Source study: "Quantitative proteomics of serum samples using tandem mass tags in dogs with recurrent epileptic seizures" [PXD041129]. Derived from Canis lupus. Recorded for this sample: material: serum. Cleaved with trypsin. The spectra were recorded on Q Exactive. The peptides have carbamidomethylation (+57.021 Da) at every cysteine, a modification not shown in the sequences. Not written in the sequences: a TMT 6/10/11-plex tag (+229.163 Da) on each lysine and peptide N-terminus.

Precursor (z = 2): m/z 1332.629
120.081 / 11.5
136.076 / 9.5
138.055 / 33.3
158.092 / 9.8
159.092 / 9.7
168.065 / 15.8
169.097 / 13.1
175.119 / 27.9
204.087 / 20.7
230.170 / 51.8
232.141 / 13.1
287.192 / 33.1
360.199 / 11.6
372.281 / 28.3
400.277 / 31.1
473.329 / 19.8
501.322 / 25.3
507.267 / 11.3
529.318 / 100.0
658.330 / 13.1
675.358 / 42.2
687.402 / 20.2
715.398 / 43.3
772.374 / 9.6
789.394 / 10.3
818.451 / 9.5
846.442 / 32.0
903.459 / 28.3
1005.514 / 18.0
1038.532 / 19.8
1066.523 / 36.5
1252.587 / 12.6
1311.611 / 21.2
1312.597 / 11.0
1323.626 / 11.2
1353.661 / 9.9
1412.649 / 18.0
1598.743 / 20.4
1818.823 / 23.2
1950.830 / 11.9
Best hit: GLEWMGYWTGSTNYNPAFQGR, 99%
PTMs: only the fixed ones
Formula: C119[13C]4H171N30[15N]O34S
Matched intensity: 83%
Backbone bonds with an ion: 16 of 20
Observed mass: 2663.243 Da
Order taken from the database: G10-T12, N13-Y14, P16-A17
Annotation: y1 (175.119), y2 (232.141), y3 (360.199), y4 (507.267), y6 (675.358), y7 (789.394), y12 (1311.611), y13 (1412.649), y16 (1818.823), b1 (287.192), b2 (400.277), b3 (529.318), b4 (715.398), b5 (846.442), b6 (903.459), b7 (1066.523), b9 (1353.661), b12 (1598.743), y1-NH3 (158.092), y6-NH3 (658.330), y7-NH3 (772.374), a2 (372.281), a3 (501.322), a4 (687.402), a7 (1038.532), precursor-H2O++ (1323.626), internal PA (169.097), Imm-F (120.081), Imm-Y (136.076), Imm-W (159.092), whole tag (230.170)